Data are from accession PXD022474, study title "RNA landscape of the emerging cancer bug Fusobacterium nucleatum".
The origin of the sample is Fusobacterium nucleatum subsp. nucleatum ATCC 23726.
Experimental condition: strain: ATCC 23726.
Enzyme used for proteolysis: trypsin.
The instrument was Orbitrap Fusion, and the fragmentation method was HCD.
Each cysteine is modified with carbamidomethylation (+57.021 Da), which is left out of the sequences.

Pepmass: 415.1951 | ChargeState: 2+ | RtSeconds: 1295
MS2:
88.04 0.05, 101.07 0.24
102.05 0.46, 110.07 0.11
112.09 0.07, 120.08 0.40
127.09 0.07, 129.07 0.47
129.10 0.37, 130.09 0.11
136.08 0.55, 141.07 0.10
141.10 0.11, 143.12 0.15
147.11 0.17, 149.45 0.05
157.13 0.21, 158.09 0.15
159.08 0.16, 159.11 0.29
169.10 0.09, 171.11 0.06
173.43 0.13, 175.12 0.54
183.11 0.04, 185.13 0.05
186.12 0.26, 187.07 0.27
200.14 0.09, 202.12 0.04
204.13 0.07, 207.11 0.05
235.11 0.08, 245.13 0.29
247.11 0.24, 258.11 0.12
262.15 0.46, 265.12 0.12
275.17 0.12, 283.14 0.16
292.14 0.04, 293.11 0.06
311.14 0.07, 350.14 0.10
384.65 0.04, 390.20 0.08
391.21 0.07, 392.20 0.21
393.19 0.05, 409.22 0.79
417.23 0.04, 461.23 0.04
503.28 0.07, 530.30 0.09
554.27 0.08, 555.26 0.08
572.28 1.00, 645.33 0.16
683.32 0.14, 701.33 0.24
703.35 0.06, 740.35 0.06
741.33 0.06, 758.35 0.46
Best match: AGEYFSR
How sure: very high, 99%
Modifications: none
Formula: C37H52N10O12
Theoretical neutral mass: 828.3766 Da
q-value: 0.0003
Protein: Outer membrane protein, OMP85 family (HMPREF0397_1768, D5REY3)
Protein positions: 150-156
Organism: Fusobacterium nucleatum
Observed mass: 828.376 Da
Fragment annotation: a2 (101.07); Imm-E (102.05); Imm-R-NH3 (112.09); Imm-F (120.08); b2 (129.07); Imm-Y (136.08); y1-NH3 (158.09); internal GE-CO (159.08); y1 (175.12); internal GE (187.07); internal FS-CO (207.11); internal FS (235.11); y2-NH3 (245.13); b3 (258.11); y2 (262.15); internal EY-CO (265.12); internal YF-CO (283.14); internal EY (293.11); internal YF (311.14); y3-H2O (391.21); y3-NH3 (392.20); y3 (409.22); y4-H2O (554.27); y4-NH3 (555.26); y4 (572.28); y5-H2O (683.32); y5 (701.33); y6 (758.35)